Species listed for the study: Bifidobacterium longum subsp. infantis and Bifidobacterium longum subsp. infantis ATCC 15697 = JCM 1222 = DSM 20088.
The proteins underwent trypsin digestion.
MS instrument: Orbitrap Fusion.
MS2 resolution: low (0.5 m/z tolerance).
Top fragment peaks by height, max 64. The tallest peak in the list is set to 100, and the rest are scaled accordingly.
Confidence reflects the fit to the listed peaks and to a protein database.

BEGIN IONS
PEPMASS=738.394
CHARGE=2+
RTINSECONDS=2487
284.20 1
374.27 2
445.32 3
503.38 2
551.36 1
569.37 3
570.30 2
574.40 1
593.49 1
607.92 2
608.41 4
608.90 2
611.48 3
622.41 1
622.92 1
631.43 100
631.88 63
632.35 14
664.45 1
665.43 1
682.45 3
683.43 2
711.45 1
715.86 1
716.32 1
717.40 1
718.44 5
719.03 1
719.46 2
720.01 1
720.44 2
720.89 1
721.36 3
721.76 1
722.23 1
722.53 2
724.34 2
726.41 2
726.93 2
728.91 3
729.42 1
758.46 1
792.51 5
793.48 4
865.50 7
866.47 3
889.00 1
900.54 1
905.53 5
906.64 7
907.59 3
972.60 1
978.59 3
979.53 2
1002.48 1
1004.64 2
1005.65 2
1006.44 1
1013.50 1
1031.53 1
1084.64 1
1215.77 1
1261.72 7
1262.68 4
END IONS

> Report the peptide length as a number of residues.
Number of residues: 12.

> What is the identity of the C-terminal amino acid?
Arginine, symbol R.

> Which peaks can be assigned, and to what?
445.32 (y4), 631.43 (y5), 718.44 (y6), 865.50 (y7), 978.59 (y8), 1261.72 (y10), 611.48 (b5), 866.47 (y7 iso1), 979.53 (y8 iso1), 1262.68 (y10 iso1)

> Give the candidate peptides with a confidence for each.
* TIPWIFSWAQAR (0.99)